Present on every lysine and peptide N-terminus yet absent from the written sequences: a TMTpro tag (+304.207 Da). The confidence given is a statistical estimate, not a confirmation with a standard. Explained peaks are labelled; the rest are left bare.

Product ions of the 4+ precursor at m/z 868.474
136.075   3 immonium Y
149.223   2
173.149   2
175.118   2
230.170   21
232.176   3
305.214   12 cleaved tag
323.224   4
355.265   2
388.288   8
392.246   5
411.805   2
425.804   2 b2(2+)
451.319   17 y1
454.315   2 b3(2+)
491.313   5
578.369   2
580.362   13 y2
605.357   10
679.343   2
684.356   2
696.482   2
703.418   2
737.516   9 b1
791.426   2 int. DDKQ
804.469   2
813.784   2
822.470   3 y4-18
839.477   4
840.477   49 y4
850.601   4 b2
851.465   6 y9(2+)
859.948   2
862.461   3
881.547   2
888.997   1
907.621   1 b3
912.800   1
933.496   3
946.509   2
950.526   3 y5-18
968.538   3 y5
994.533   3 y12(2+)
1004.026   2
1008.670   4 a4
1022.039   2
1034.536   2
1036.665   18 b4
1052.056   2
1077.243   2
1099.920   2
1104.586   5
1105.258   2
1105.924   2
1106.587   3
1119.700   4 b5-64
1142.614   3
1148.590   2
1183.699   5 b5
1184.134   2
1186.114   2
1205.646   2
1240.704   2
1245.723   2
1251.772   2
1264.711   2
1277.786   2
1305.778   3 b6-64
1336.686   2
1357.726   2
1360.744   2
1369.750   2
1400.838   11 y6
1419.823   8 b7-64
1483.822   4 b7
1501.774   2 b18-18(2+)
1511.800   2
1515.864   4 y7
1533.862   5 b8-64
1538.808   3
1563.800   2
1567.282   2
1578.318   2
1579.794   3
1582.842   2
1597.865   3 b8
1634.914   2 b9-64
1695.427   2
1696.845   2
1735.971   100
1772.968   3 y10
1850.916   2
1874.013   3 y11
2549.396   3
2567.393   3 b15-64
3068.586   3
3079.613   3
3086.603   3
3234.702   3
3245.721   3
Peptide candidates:
1) KLGEM[+15.9949]WNNTAADDKQPYEK - almost certain, 99%
Modified residues: oxidation on M5 | Molecular formula: C129[13C]28H248N30[15N]8O46S | Backbone bonds with an ion: 15 of 18 | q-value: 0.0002 | From protein: High mobility group protein B1 (Hmgb1, P63158) | Location: 128-146 | Organism: Mus musculus | Measured neutral mass: 3469.867 Da | Stretches of unproven order: W6-N7, A11-D12, P16-Y17

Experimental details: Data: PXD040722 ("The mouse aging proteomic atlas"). Sample: Mus musculus. Sample conditions: strain: C57BL/6J; genotype: wild type; mixed in run: ages 6, 15, 24 and 30 months. Cleaved with trypsin. Run on Orbitrap Fusion Lumos.